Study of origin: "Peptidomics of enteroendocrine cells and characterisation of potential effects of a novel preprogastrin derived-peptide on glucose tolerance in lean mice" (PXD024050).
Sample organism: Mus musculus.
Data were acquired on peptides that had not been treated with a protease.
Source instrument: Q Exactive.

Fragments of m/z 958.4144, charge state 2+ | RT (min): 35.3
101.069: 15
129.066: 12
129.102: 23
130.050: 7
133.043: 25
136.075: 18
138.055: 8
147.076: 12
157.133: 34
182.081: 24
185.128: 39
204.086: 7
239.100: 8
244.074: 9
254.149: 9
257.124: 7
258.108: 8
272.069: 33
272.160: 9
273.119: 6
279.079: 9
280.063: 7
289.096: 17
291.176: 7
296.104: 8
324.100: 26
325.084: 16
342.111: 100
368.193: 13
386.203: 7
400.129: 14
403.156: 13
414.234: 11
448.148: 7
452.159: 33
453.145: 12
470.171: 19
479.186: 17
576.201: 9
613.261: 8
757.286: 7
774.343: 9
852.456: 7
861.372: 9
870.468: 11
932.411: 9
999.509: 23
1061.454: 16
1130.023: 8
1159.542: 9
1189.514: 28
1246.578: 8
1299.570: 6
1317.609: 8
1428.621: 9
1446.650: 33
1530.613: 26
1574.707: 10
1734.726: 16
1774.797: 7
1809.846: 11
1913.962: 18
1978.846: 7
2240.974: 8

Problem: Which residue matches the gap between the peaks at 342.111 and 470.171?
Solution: Between the peaks lies a gap of 128.060, matching glutamine (Q), for which the residue mass is 128.059.

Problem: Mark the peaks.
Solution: [(182.081, "y1 +Y"), (342.111, "y2 +C[Carbamidomethyl]"), (470.171, "y3 +Q"), (757.286, "y6 +SAE"), (1530.613, "y13"), (185.128, "b2 +AL"), (272.160, "b3 +S"), (386.203, "b4 +N"), (870.468, "b9"), (999.509, "b10 +E"), (1159.542, "b11 +C[Carbamidomethyl]"), (1246.578, "b12 +S"), (1317.609, "b13 +A"), (1446.650, "b14 +E"), (1574.707, "b15 +Q"), (1734.726, "b16 +C[Carbamidomethyl]"), (324.100, "y2-H2O"), (452.159, "y3-H2O"), (453.145, "y3-NH3"), (254.149, "b3-H2O"), (368.193, "b4-H2O"), (852.456, "b9-H2O"), (157.133, "a2"), (258.108, "int. EQ"), (289.096, "int. QC[Carbamidomethyl]"), (414.234, "int. PTSK"), (448.148, "int. AEC[Carbamidomethyl]S"), (101.069, "Imm-Q"), (133.043, "Imm-C(cam)"), (136.075, "Imm-Y")]

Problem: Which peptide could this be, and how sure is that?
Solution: {"ALSNPTSKAEC[Carbamidomethyl]SAEQC[Carbamidomethyl]Y": 0.99}

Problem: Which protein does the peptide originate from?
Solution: NADP-dependent malic enzyme (Me1, P06801), residues 405 to 421.

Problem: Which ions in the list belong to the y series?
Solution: y1, y2, y3, y6 and y13.

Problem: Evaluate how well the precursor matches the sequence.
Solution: Taking 958.4117 as the calculated m/z, the error equals +2.9 ppm.